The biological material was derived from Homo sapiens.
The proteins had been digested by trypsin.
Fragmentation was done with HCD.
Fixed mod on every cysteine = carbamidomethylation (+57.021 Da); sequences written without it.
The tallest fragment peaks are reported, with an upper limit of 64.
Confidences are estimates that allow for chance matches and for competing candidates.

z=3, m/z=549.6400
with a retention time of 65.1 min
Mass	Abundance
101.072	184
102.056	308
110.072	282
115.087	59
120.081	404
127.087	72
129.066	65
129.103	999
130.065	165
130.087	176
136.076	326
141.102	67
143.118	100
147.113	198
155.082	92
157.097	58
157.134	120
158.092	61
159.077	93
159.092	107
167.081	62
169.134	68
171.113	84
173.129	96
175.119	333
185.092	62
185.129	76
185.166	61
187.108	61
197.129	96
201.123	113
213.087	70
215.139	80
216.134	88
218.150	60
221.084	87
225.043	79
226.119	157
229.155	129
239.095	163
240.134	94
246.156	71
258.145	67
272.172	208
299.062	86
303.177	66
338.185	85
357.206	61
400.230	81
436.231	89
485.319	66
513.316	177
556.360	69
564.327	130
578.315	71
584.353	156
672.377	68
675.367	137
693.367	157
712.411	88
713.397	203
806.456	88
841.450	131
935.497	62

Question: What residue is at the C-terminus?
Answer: That is arginine (R).

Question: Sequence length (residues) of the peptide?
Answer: It has 14 residues.

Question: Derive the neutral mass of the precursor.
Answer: Subtract 1.00728 from the m/z and multiply the result by 3: 1645.898 Da.

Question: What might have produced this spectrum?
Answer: RAATLAQELEKFNR
Confidence in the match: 99%
Alternatives: nothing close

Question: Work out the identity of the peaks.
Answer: 175.12 (y1) | 436.23 (y3) | 564.33 (y4) | 693.37 (y5) | 806.46 (y6) | 935.50 (y7) | 400.23 (b4) | 513.32 (b5) | 584.35 (b6) | 712.41 (b7) | 841.45 (b8) | 158.09 (y1-NH3) | 338.19 (y5-H2O^2+) | 485.32 (a5) | 556.36 (a6) | 101.07 (imm(Q)) | 102.06 (imm(E)) | 120.08 (imm(F))